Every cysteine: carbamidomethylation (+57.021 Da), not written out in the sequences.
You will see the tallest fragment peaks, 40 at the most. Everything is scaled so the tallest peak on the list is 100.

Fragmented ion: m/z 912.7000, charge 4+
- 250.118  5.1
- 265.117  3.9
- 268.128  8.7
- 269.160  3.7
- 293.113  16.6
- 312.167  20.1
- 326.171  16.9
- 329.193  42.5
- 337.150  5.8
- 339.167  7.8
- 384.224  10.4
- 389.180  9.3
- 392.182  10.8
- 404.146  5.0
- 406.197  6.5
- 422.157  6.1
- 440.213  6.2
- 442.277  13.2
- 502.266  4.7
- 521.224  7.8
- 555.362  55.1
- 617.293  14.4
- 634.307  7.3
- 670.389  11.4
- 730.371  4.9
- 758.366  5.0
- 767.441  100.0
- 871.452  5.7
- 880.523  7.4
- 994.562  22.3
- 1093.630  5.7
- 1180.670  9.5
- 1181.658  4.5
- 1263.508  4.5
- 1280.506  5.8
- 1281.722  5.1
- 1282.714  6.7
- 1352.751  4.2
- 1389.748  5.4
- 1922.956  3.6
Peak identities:
329.19	y3
442.28	y4
555.36	y5
670.39	y6
767.44	y7
384.22	y7^2+
880.52	y8
994.56	y9
1093.63	y10
1180.67	y11
1281.72	y12
1352.75	y13
392.18	b3
521.22	b4
634.31	b5
1280.51	b11
312.17	y3-NH3
265.12	internal-EY-CO
293.11	internal-EY
326.17	internal-DLP
389.18	internal-PQY
404.15	internal-EYE-H2O
406.20	internal-YEL
422.16	internal-EYE
440.21	internal-NIPD
502.27	internal-PQYL
617.29	internal-PQYLD
Putative peptide: VEYELSEEGDEPQYLDLPSTATSVNIPDLLPGR with an M+1 precursor
Assignment confidence: 0.90
Elemental formula: C160H248N38O59 | Share of listed intensity explained: 86% | Protein: Fibronectin (FN1, P02751) | Position in protein: 752-784

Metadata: Organism of origin: Homo sapiens. Proteolytic enzyme: trypsin. Ions fragmented via HCD.